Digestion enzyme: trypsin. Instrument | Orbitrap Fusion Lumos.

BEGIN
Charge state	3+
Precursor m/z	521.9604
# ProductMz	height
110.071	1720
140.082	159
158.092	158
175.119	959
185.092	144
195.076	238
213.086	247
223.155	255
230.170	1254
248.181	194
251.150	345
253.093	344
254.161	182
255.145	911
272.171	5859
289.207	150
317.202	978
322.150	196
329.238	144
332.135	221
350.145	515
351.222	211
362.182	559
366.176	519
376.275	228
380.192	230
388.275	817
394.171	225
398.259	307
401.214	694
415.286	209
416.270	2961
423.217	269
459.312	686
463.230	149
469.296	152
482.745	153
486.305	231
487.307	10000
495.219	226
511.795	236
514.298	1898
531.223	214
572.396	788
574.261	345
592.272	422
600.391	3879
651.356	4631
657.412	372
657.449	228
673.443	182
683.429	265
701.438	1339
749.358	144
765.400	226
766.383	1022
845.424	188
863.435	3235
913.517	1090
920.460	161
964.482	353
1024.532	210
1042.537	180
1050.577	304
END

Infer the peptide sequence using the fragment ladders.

The precursor appears at m/z 521.9604 with charge 3+; its neutral mass is 1562.859 Da.

The y ions, taken from the C-terminus, build up from water plus a proton (19.018):
y1 175.119: +156.101 = R
y2 272.171: +97.052 = P
y3 401.214: +129.043 = E
y4 514.298: +113.084 = L/I
y5 651.356: +137.058 = H
y6 766.383: +115.027 = D
y7 863.435: +97.052 = P
y8 964.482: +101.047 = T
MH+ minus the last y ion: 599.38 = a gap that this step does not resolve

Starting from a proton (1.007), the b series reads from the N-terminus:
b1 317.202: +316.195 = S with the terminal +229.16
b2 416.270: +99.068 = V
b3 487.307: +71.037 = A
b4 600.391: +113.084 = L/I
b5 701.438: +101.047 = T
b7 913.517: +212.079 = possibly D + P
b8 1050.577: +137.060 = H

The matching peptide is [TMT6plex]-SVAITPDHLEPR; 1562.862 Da is its calculated mass. The ladders do not distinguish L from I.

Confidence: 99%
Explained peaks: 110.071 [immonium H] | 158.092 [y1-NH3] | 175.119 [y1] | 185.092 [internal PD-CO] | 213.086 [internal PD] | 223.155 [internal HL-CO] | 230.170 [intact tag] | 251.150 [internal HL] | 253.093 [internal DH] | 254.161 [y2-H2O] | 255.145 [y2-NH3] | 272.171 [y2] | 289.207 [a1] | 317.202 [b1] | 350.145 [internal PDH] | 362.182 [internal HLE-H2O] | 366.176 [internal DHL] | 380.192 [internal HLE] | 388.275 [a2] | 398.259 [b2-H2O] | 401.214 [y3] | 416.270 [b2] | 423.217 [y7-H2O^2+] | 459.312 [a3] | 463.230 [internal PDHL] | 469.296 [b3-H2O] | 482.745 [y8^2+] | 487.307 [b3] | 495.219 [internal DHLE] | 514.298 [y4] | 572.396 [a4] | 592.272 [internal PDHLE] | 600.391 [b4] | 651.356 [y5] | 673.443 [a5] | 683.429 [b5-H2O] | 701.438 [b5] | 749.358 [y6-NH3] | 766.383 [y6] | 845.424 [y7-H2O] | 863.435 [y7] | 913.517 [b7] | 964.482 [y8] | 1050.577 [b8]